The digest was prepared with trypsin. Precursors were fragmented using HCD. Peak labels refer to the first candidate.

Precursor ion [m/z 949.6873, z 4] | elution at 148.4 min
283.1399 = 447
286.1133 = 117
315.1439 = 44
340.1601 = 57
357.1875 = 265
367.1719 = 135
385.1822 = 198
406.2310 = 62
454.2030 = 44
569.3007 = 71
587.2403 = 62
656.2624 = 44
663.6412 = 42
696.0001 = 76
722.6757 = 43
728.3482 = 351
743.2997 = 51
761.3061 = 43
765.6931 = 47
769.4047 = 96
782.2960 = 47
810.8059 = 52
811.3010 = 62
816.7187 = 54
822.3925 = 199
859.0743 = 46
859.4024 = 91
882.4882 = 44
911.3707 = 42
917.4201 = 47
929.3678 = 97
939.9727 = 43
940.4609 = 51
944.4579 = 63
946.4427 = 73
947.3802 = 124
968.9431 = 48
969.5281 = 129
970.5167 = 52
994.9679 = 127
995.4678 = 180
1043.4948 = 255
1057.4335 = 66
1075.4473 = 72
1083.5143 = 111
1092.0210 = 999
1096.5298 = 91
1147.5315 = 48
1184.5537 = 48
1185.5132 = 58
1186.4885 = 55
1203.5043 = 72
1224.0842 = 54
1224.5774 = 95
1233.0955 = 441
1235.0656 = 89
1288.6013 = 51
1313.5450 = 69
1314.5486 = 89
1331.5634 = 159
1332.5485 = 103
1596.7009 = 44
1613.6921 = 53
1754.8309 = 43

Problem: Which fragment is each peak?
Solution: y4+ (406.2310) | y5+ +Y (569.3007) | y7+ +SL (769.4047) | y8+ +L (882.4882) | y9+ +S (969.5281) | y15+ (1754.8309) | y16++ +H (946.4427) | y17++ +P (994.9679) | y17+++ (663.6412) | y18++ +P (1043.4948) | y18+++ (696.0001) | y19++ +P (1092.0210) | y19+++ (728.3482) | y21++ +GQ (1184.5537) | y22++ +P (1233.0955) | y22+++ (822.3925) | b5+ (286.1133) | b6+ +V (385.1822) | b8+ +SD (587.2403) | b10+ +SS (761.3061) | b11+ +W (947.3802) | b12+ +Q (1075.4473) | b13+ +Q (1203.5043) | b14+ +Q (1331.5634) | b17+ +PGQ (1613.6921) | y19-NH3++ (1083.5143) | y20-NH3++ (1147.5315) | y22-H2O++ (1224.0842) | y22-NH3++ (1224.5774) | y23-NH3++ (1288.6013) | b6-H2O+ (367.1719) | b7-H2O+ (454.2030) | b9-H2O+ (656.2624) | b10-H2O+ (743.2997) | b11-H2O+ (929.3678) | b12-H2O+ (1057.4335) | b13-H2O+ (1185.5132) | b13-NH3+ (1186.4885) | b14-H2O+ (1313.5450) | b14-NH3+ (1314.5486) | a6+ (357.1875) | internal QPG (283.1399) | internal WQ (315.1439) | y17++ 13C (995.4678)

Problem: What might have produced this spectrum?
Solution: GGGGGVSDSSWQQQPGQPPPHSTWNC(cam)HSLSLYSATK
Est. probability: 99%
Lower-ranked matches: -

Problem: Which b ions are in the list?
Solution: b5, b6, b8, b10, b11, b12, b13, b14 and b17.

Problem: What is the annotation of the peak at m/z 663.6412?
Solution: The ion y17+++ gives the peak at m/z 663.6412; it corresponds to the last 17 residues (PHSTWNCHSLSLYSATK), charge 3+.

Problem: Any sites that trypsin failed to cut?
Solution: Missed cleavages: none.